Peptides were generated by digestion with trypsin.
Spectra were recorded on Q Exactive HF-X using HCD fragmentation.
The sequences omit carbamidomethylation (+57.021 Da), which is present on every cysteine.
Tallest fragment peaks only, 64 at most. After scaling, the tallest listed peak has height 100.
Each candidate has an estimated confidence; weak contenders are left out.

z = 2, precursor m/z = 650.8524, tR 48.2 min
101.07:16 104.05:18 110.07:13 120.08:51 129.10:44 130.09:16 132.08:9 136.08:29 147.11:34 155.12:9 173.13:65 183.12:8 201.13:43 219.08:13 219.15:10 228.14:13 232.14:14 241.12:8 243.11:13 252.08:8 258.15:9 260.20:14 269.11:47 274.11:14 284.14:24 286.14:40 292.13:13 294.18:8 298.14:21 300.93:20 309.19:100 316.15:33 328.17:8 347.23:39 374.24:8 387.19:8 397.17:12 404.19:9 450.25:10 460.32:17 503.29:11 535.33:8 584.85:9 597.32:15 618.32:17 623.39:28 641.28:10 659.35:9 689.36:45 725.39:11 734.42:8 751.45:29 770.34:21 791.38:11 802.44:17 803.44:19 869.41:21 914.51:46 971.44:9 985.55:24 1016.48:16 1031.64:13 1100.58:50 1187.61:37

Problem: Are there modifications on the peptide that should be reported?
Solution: No, nothing to report.

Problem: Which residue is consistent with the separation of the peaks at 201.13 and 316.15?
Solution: Observed 115.02, residue mass 115.03, matched to aspartate (D).

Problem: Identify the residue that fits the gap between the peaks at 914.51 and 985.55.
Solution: A difference of 71.04 is observed; it matches alanine (A), residue mass 71.04.

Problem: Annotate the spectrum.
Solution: y1 147.11, y2 260.20, y3 347.23, y4 460.32, y5 623.39, y6 751.45, y7 914.51, y8 985.55, y9 1100.58, y10 1187.61, b2 201.13, b3 316.15, b4 387.19, y1-H2O 129.10, y1-NH3 130.09, y6-NH3 734.42, b2-H2O 183.12, b3-H2O 298.14, a2 173.13, int SDA 274.11, int YQ 292.13, imm(Q) 101.07, imm(Y) 136.08

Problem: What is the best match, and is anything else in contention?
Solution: LSDAYQYISIK
Probability correct: 99%

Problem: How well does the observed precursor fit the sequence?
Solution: Error in ppm: +14.7 (calculated m/z 650.8428).

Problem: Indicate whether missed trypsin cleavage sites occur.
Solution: No missed sites.